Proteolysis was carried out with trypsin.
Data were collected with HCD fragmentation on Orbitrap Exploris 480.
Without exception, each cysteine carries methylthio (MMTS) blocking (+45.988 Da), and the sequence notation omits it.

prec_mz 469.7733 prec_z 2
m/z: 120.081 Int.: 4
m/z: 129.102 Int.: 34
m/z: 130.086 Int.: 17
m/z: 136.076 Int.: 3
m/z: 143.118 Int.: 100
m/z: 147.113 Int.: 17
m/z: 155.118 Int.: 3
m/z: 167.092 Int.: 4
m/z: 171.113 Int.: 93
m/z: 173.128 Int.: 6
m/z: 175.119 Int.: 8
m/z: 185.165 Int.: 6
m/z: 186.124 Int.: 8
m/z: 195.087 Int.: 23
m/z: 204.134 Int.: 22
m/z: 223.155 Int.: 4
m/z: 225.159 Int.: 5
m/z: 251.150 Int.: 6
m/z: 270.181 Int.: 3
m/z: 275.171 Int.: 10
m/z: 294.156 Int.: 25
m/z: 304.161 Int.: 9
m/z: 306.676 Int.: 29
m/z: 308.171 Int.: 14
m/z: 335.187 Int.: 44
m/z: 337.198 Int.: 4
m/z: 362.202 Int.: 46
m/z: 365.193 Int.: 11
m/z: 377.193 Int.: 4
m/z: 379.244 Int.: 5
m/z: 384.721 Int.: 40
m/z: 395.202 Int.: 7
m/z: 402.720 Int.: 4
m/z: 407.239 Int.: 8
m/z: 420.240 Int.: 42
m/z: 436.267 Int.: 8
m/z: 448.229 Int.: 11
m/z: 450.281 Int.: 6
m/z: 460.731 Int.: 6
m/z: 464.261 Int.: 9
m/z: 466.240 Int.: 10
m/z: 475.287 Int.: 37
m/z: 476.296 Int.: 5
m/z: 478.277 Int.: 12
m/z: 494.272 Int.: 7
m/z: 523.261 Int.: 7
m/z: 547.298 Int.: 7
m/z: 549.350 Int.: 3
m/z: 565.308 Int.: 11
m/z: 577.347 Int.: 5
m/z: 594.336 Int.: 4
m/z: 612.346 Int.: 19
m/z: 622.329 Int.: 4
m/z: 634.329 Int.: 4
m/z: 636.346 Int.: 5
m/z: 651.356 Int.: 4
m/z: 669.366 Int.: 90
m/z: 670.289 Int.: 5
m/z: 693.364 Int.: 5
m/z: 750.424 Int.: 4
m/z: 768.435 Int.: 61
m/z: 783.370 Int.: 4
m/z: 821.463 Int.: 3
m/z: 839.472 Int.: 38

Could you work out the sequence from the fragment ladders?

With m/z 469.7733 and charge 2+, the precursor has a neutral mass of 937.532 Da.

The y series is read from the C-terminus and starts from water plus a proton (19.018):
y1 147.113: +128.095 = K
y2 204.134: +57.021 = G
y3 275.171: +71.037 = A
y4 362.202: +87.031 = S
y5 475.287: +113.085 = L/I
y6 612.346: +137.059 = H
y7 669.366: +57.020 = G
y8 768.435: +99.069 = V
y9 839.472: +71.037 = A
Difference between MH+ and the last y ion: 99.07 = V

The b ladder begins at 1.007 (a proton) and is read from the N-terminus:
b2 171.113: +170.106 = a gap that may be A + V, or G + L/I (this step gives no order)
b3 270.181: +99.068 = V
b5 464.261: +194.080 = a gap that may be G + H (this step gives no order)
b6 577.347: +113.086 = L/I

This spectrum was matched to VAVGHISAGK, which has a computed mass of 937.535 Da. Telling L from I takes more than these masses.

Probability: 0.99
Peaks accounted for: [(147.113, "y1"), (204.134, "y2"), (275.171, "y3"), (362.202, "y4"), (475.287, "y5"), (612.346, "y6"), (306.676, "y6^2+"), (669.366, "y7"), (335.187, "y7^2+"), (768.435, "y8"), (384.721, "y8^2+"), (839.472, "y9"), (420.240, "y9^2+"), (171.113, "b2"), (270.181, "b3"), (464.261, "b5"), (577.347, "b6"), (129.102, "y1-H2O"), (130.086, "y1-NH3"), (186.124, "y2-H2O"), (594.336, "y6-H2O"), (651.356, "y7-H2O"), (750.424, "y8-H2O"), (821.463, "y9-H2O"), (143.118, "a2"), (436.267, "a5"), (549.350, "a6"), (167.092, "internal GH-CO"), (195.087, "internal GH"), (223.155, "internal HI-CO"), (251.150, "internal HI"), (294.156, "internal VGH"), (308.171, "internal GHI"), (365.193, "internal AVGH"), (395.202, "internal GHIS"), (407.239, "internal VGHI")]